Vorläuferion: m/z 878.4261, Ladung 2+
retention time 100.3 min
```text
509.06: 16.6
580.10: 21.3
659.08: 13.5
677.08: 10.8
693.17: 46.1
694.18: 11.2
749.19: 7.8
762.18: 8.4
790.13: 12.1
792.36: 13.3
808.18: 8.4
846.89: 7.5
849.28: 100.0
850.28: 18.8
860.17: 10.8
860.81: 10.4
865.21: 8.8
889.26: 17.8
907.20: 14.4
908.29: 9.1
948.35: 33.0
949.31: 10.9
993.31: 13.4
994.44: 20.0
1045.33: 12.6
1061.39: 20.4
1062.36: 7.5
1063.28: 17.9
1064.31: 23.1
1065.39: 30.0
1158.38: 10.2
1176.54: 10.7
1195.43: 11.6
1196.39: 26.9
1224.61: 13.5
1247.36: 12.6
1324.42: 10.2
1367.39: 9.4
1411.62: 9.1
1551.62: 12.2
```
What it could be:
1. EEEGSYLVGVLAGM[Oxidation]ASK	very high
Mods: oxidation on M14; Calculated monoisotopic mass: 1754.8397 Da; Mass error: -1.1 ppm; Explained intensity: 67%; Measured neutral mass: 1754.838 Da; Stretches of unproven order: E3-S5, G13-K17
Assigned peaks: 509.06 -> y5 | 580.10 -> y6 | 677.08 -> b6-H2O | 693.17 -> y7 | 694.18 -> y7 13C | 749.19 -> y15 2+ | 790.13 -> b7-H2O | 792.36 -> y8 | 808.18 -> b7 | 849.28 -> y9 | 850.28 -> y9 13C | 889.26 -> b8-H2O | 907.20 -> b8 | 908.29 -> b8 13C | 948.35 -> y10 | 949.31 -> y10 13C | 1045.33 -> b10-H2O | 1061.39 -> y11 | 1062.36 -> y11 13C | 1063.28 -> b10 | 1158.38 -> b11-H2O | 1176.54 -> b11 | 1224.61 -> y12 | 1247.36 -> b12

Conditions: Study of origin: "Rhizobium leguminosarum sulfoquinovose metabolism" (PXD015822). Taxon: Rhizobium cf. leguminosarum. Conditions of this sample: material: whole cell lysate; treatment: sulfoquinovose. Enzyme used for proteolysis: trypsin. The peptide ions were fragmented by CID; the mass spectrometer was LTQ Orbitrap Elite. Fragment masses are of low resolution, good to about 0.5 m/z.